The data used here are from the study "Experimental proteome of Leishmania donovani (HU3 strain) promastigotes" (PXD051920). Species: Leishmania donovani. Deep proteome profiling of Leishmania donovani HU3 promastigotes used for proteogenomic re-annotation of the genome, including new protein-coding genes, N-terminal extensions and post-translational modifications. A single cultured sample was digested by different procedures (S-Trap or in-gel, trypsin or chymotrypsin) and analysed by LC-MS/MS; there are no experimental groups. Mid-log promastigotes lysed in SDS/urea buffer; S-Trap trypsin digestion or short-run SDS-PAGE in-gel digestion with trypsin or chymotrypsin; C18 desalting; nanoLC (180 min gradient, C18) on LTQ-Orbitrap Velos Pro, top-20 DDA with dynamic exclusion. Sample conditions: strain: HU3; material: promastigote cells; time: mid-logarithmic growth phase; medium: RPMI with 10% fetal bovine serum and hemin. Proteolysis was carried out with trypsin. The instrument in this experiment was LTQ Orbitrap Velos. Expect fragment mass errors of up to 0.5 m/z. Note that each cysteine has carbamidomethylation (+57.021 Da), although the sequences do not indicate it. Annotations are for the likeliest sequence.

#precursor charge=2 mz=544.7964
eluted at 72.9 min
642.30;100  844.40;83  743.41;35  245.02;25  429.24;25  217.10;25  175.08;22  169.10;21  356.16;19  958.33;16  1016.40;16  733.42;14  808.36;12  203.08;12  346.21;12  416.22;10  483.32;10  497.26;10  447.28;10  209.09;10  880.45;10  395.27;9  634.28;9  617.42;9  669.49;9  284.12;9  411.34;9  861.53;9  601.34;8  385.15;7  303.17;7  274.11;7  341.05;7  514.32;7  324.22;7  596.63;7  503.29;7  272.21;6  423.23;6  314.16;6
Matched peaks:
y1 +R 175.08
y2 +Q 303.17
y3 +I 416.22
y5 +PE 642.30
y6 +T 743.41
y7 +T 844.40
b2 +LM 245.02
b3 +T 346.21
b4 +T 447.28
y8-NH3 958.33
b4-H2O 429.24
a2 217.10
Assignment: LMTTPEIQR
ID confidence: firm, 99%
Mods: none
Elemental formula: C46H81N13O15S
Matched intensity: 57%
Observed mass: 1087.578 Da